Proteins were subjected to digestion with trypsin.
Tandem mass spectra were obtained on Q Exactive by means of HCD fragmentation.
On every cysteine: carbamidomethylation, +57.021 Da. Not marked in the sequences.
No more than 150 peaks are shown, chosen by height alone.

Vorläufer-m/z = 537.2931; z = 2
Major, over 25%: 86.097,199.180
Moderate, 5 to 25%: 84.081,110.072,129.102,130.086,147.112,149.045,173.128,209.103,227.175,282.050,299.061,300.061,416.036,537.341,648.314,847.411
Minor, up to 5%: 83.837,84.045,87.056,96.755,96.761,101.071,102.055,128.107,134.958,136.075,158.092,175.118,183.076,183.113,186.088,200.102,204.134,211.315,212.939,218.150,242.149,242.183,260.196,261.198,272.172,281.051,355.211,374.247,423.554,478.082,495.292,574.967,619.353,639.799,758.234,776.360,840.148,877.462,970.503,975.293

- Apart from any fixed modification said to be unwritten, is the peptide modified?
  No reportable modification.

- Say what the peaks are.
  147.112	y1
260.196	y2
648.314	y5
776.360	y6
847.411	y7
227.175	b2
129.102	y1-H2O
130.086	y1-NH3
199.180	a2
200.102	int AQ
84.045	Imm-Q-NH3
84.081	Imm-K-NH3
86.097	Imm-L/I
87.056	Imm-N
101.071	Imm-Q

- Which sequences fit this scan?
  ILAQCNNLK
Est. probability: 0.99